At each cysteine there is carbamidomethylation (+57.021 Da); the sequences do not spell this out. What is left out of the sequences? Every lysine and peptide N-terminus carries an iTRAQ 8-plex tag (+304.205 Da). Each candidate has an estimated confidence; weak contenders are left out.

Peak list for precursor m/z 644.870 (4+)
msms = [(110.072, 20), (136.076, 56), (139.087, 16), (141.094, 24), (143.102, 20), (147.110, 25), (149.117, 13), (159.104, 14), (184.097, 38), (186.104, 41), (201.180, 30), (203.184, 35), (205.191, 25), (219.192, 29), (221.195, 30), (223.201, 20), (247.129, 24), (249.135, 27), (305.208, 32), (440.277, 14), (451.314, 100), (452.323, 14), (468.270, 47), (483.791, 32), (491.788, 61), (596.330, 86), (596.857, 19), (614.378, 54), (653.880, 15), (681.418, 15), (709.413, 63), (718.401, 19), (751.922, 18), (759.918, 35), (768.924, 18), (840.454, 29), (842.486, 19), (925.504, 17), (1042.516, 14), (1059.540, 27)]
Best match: NKDP(+15.99)LNETVVDLYK
Est. probability: 0.65
Lower-ranked matches: none close
Precursor neutral mass: 2575.451 Da
Fragment ions: 136.08 [Y immonium], 451.31 [y1+], 483.79 [b3++], 596.86 [b5++], 614.38 [y2+], 653.88 [b6++], 718.40 [b7++], 759.92 [b8-H2O++], 768.92 [b8++], 842.49 [y4+], 925.50 [b11++]

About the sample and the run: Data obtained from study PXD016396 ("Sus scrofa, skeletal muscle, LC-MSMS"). Sample origin: Sus scrofa domesticus. The sample: run type: fraction series; strain: Duroc x Landrace x Large White crossbred; material: longissimus dorsi skeletal muscle; multiplexed diets: control (1.31% lysine), lysine deficiency (0.83% lysine), lysine rescue, pooled reference; fraction: 10. Proteins were digested with trypsin. Instrument used: Orbitrap Fusion. Fragmentation used: HCD.